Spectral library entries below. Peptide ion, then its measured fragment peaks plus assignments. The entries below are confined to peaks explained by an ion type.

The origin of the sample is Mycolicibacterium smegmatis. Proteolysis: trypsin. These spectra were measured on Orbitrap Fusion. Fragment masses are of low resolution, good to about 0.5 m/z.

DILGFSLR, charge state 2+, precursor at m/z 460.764
1) (158.1, 5) y1-NH3
2) (175.2, 11) y1
3) (201.1, 100) a2
4) (229.1, 19) b2
5) (288.2, 3) y2
6) (358.3, 4) y3-NH3
7) (375.2, 4) y3
8) (505.3, 2) y4-NH3
9) (522.4, 10) y4
10) (523.2, 2) y4 13C
11) (562.4, 4) y5-NH3
12) (579.4, 46) y5
13) (580.3, 9) y5 13C
14) (675.4, 2) y6-NH3
15) (692.4, 49) y6
16) (693.4, 12) y6 13C
Estimated confidence: almost certain

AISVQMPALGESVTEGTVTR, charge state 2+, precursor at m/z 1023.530
1) (157.1, 23) a2 or y1-H2O
2) (175.1, 14) y1
3) (185.1, 37) b2
4) (254.2, 41) b3-H2O
5) (272.2, 33) b3
6) (353.2, 55) b4-H2O
7) (371.2, 28) b4
8) (481.2, 10) b5-H2O
9) (499.2, 48) b5
10) (533.4, 39) y5
11) (630.1, 14) b6
12) (662.4, 15) y6
13) (663.3, 8) y6 13C
14) (709.2, 20) y14^2 or b7-H2O
15) (763.4, 22) y7
16) (774.4, 7) y15^2
17) (862.6, 8) y8
18) (949.7, 40) y9
19) (1078.5, 13) y10
20) (1117.5, 7) y11-H2O
21) (1135.6, 88) y11
22) (1136.6, 36) y11 13C
23) (1248.9, 23) y12
24) (1319.7, 17) y13
25) (1416.8, 100) y14
26) (1417.8, 45) y14 13C
Estimated confidence: almost certain